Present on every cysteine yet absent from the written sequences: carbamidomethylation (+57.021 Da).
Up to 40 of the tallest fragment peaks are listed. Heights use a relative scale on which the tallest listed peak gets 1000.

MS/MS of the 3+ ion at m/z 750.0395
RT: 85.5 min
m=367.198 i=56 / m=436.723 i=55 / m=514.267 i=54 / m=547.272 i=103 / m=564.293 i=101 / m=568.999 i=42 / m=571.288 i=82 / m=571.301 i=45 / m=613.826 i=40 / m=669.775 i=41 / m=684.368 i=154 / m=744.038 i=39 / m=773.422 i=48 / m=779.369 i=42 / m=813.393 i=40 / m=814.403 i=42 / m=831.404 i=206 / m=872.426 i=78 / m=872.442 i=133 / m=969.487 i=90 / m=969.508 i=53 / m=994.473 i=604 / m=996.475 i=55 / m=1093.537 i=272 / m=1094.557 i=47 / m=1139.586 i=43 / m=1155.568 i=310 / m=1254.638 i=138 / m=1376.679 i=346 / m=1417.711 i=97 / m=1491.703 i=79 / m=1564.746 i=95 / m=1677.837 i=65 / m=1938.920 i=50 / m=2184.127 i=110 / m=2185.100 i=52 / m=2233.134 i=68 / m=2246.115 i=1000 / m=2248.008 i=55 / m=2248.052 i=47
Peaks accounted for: 367.198 y3+; 514.267 y4+; 571.288 y5+; 684.368 y6+; 831.404 y7+; 994.473 y8+; 1093.537 y9+; 547.272 y9++; 1376.679 y11+; 1491.703 y12+; 872.442 b8+; 436.723 b8++; 969.487 b9+; 1155.568 b10+; 1254.638 b11+; 1417.711 b12+; 1564.746 b13+; 1677.837 b14+; 1938.920 b17+; 744.038 parent-H2O+++
Candidates:
1) TKVDVDVDPWVYM(ox)IGFGYK, 99%
Modifications: oxidation on M13 | Share of listed intensity explained: 60% | Backbone bonds with an ion: 11 of 18 | Precursor neutral mass: 2247.097 Da | Residues the ladder does not order: T1-V7, Y18-K19

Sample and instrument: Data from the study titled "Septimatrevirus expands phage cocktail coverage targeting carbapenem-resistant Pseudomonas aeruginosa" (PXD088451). The protein sample was treated with trypsin for digestion. MS used: timsTOF HT.